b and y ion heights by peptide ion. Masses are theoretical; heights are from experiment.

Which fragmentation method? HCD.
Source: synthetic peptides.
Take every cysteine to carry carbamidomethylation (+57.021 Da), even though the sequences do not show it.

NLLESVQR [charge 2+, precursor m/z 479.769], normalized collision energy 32
- {175.119, 9%} (y(1)+)
- {228.134, 26%} (b(2)+)
- {303.178, 4%} (y(2)+)
- {341.218, 11%} (b(3)+)
- {366.206, 5%} (y(6)++)
- {402.246, 5%} (y(3)+)
- {422.748, 6%} (y(7)++)
- {489.278, 32%} (y(4)+)
- {618.321, 68%} (y(5)+)
- {731.405, 100%} (y(6)+)
- {844.489, 4%} (y(7)+)

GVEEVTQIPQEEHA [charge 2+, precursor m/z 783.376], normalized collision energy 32
- {157.097, 17%} (b(2)+)
- {227.114, 14%} (y(2)+)
- {286.140, 9%} (b(3)+)
- {356.156, 5%} (y(3)+)
- {415.182, 17%} (b(4)+)
- {485.199, 5%} (y(4)+)
- {514.251, 7%} (b(5)+)
- {613.258, 3%} (y(5)+)
- {615.298, 4%} (b(6)+)
- {710.310, 100%} (y(6)+)
- {823.394, 17%} (y(7)+)
- {951.453, 5%} (y(8)+)
- {1052.501, 22%} (y(9)+)
- {1151.569, 5%} (y(10)+)

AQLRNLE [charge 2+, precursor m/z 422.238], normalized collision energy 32
- {148.060, 22%} (y(1)+)
- {200.103, 27%} (b(2)+)
- {261.145, 5%} (y(2)+)
- {292.169, 2%} (b(5)++)
- {469.288, 6%} (b(4)+)
- {531.289, 20%} (y(4)+)
- {583.331, 33%} (b(5)+)
- {644.373, 100%} (y(5)+)
- {696.415, 6%} (b(6)+)
- {772.431, 10%} (y(6)+)

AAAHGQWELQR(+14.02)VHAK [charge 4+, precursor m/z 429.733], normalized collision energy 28
- {143.081, 15%} (b(2)+)
- {147.113, 16%} (y(1)+)
- {218.150, 25%} (y(2)+)
- {355.209, 11%} (y(3)+)
- {376.730, 7%} (y(6)++)
- {433.272, 27%} (y(7)++)
- {454.277, 3%} (y(4)+)
- {497.793, 25%} (y(8)++)
- {501.604, 100%} (y(12)+++)
- {525.283, 45%} (y(13)+++)
- {536.258, 11%} (b(6)+)
- {548.962, 59%} (y(14)+++)
- {590.833, 22%} (y(9)++)
- {654.862, 6%} (y(10)++)
- {683.373, 83%} (y(11)++)
- {751.902, 18%} (y(12)++)
- {752.453, 11%} (y(6)+)
- {865.537, 8%} (y(7)+)
- {994.579, 3%} (y(8)+)

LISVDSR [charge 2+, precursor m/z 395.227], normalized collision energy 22
- {227.175, 20%} (b(2)+)
- {262.151, 10%} (y(2)+)
- {314.207, 1%} (b(3)+)
- {338.685, 1%} (y(6)++)
- {377.178, 3%} (y(3)+)
- {476.246, 4%} (y(4)+)
- {563.278, 100%} (y(5)+)
- {676.362, 7%} (y(6)+)

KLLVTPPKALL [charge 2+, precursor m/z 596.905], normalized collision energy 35
- {132.102, 5%} (y(1)+)
- {242.186, 10%} (b(2)+)
- {245.186, 12%} (y(2)+)
- {319.715, 3%} (y(6)++)
- {355.270, 13%} (b(3)+)
- {444.318, 3%} (y(4)+)
- {454.339, 14%} (b(4)+)
- {474.816, 9%} (b(9)++)
- {531.358, 3%} (b(10)++)
- {541.371, 12%} (y(5)+)
- {555.386, 19%} (b(5)+)
- {638.424, 100%} (y(6)+)
- {652.439, 4%} (b(6)+)
- {739.471, 21%} (y(7)+)
- {749.492, 2%} (b(7)+)
- {838.540, 6%} (y(8)+)
- {877.587, 4%} (b(8)+)
- {948.624, 4%} (b(9)+)
- {951.624, 14%} (y(9)+)
- {1064.708, 5%} (y(10)+)

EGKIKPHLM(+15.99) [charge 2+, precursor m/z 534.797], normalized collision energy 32
- {166.053, 100%} (y(1)+)
- {279.137, 46%} (y(2)+)
- {315.166, 13%} (b(3)+)
- {395.732, 10%} (b(7)++)
- {416.196, 22%} (y(3)+)
- {428.250, 29%} (b(4)+)
- {441.765, 23%} (y(7)++)
- {452.274, 12%} (b(8)++)
- {470.276, 40%} (y(8)++)
- {513.249, 77%} (y(4)+)
- {641.344, 56%} (y(5)+)
- {754.428, 50%} (y(6)+)
- {790.457, 16%} (b(7)+)

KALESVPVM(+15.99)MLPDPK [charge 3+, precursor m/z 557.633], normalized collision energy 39
- {147.113, 20%} (y(1)+)
- {200.139, 3%} (b(2)+)
- {244.166, 100%} (y(2)+)
- {313.223, 3%} (b(3)+)
- {359.193, 2%} (y(3)+)
- {363.213, 5%} (b(7)++)
- {442.266, 3%} (b(4)+)
- {456.245, 21%} (y(4)+)
- {486.265, 2%} (b(9)++)
- {529.298, 8%} (b(5)+)
- {569.329, 6%} (y(5)+)
- {628.366, 45%} (b(6)+)
- {700.370, 7%} (y(6)+)
- {725.419, 2%} (b(7)+)
- {736.380, 3%} (y(13)++)
- {824.488, 11%} (b(8)+)
- {847.405, 4%} (y(7)+)
- {946.474, 1%} (y(8)+)
- {971.523, 2%} (b(9)+)

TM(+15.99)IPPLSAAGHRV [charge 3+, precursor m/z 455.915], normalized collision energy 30
- {206.127, 2%} (y(3)++)
- {234.638, 3%} (y(4)++)
- {249.090, 32%} (b(2)+)
- {270.156, 6%} (y(5)++)
- {274.187, 1%} (y(2)+)
- {305.675, 4%} (y(6)++)
- {349.191, 4%} (y(7)++)
- {362.174, 7%} (b(3)+)
- {405.733, 1%} (y(8)++)
- {411.246, 3%} (y(3)+)
- {454.259, 17%} (y(9)++)
- {459.227, 9%} (b(4)+)
- {468.268, 18%} (y(4)+)
- {502.785, 100%} (y(10)++)
- {539.305, 18%} (y(5)+)
- {556.280, 6%} (b(5)+)
- {559.327, 4%} (y(11)++)
- {610.342, 11%} (y(6)+)
- {669.364, 3%} (b(6)+)
- {697.374, 20%} (y(7)+)
- {756.396, 2%} (b(7)+)
- {810.458, 4%} (y(8)+)
- {907.511, 14%} (y(9)+)
- {1004.564, 2%} (y(10)+)

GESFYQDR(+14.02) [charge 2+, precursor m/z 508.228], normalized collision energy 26
- {187.071, 44%} (b(2)+)
- {189.135, 9%} (y(1)+)
- {274.103, 17%} (b(3)+)
- {298.145, 5%} (y(4)++)
- {304.162, 9%} (y(2)+)
- {371.680, 6%} (y(5)++)
- {415.196, 18%} (y(6)++)
- {421.172, 2%} (b(4)+)
- {432.220, 35%} (y(3)+)
- {595.283, 100%} (y(4)+)
- {742.352, 37%} (y(5)+)
- {829.384, 74%} (y(6)+)